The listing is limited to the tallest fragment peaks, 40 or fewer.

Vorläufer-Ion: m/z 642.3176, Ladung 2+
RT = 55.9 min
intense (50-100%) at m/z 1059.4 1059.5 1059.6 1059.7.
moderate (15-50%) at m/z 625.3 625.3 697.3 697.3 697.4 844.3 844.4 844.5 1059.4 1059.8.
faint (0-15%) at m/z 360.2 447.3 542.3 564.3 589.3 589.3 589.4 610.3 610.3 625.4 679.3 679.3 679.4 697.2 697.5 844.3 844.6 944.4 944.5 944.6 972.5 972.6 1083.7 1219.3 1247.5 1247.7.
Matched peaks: 542.3 = y8²⁺; 564.3 = y4; 679.3 = y5; 1083.7 = y8
Interpretation: LSQYLDEPYR
Match confidence: uncertain
Neutral mass: 1282.621 Da

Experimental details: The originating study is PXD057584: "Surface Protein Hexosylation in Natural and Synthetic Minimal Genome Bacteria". Species listed for the study: Mycoplasmoides genitalium G37 and Mycoplasma mycoides subsp. capri str. GM12. Sample details: strain: JCVI-Syn3A; material: membrane-enriched cell fraction; genotype: synthetic minimal genome; medium: SP4 medium with 3 mg/mL maltose; time: stationary phase; extract: trypsin/Lys-C digest, C18 cleanup. The digest was prepared with trypsin. Spectra were acquired on LTQ Orbitrap Velos Pro. MS2 resolution: low (0.5 m/z tolerance).